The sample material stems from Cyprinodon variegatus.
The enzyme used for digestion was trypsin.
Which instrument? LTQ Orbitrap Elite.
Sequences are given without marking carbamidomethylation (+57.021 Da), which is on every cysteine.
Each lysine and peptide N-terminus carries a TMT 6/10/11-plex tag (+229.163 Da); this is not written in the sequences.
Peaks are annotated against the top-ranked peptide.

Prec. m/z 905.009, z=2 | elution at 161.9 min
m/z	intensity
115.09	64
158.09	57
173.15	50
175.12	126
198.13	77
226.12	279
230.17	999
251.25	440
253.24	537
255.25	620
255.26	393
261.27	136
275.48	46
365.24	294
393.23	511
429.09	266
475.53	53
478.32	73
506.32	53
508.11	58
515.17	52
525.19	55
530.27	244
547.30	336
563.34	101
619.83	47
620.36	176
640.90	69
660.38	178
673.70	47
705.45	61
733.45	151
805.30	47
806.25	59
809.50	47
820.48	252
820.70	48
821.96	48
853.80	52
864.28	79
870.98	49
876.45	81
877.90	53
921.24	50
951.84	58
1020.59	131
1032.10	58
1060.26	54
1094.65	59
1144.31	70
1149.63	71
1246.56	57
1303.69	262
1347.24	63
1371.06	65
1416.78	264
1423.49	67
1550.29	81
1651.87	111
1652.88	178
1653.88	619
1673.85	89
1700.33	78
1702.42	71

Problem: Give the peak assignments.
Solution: [(175.12, "y1 +R"), (547.30, "y4 +PQF"), (660.38, "y5 +I"), (876.45, "y7 +SE"), (1303.69, "y12"), (1416.78, "y13 +I"), (393.23, "b1 +Y"), (506.32, "b2 +I"), (563.34, "b3 +G"), (620.36, "b4 +G"), (733.45, "b5 +L"), (820.48, "b6 +S"), (1020.59, "b8 +LS"), (1149.63, "b9 +E"), (158.09, "y1-NH3"), (530.27, "y4-NH3"), (365.24, "a1"), (478.32, "a2"), (705.45, "a5"), (230.17, "cleaved tag")]

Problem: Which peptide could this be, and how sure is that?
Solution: YIGGLSLSEIPQFR
How sure: 0.99
Competing matches: none found

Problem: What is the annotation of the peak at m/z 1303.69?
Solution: Peak at m/z 1303.69, assigned y12: the last 12 residues (GGLSLSEIPQFR), charge 1+.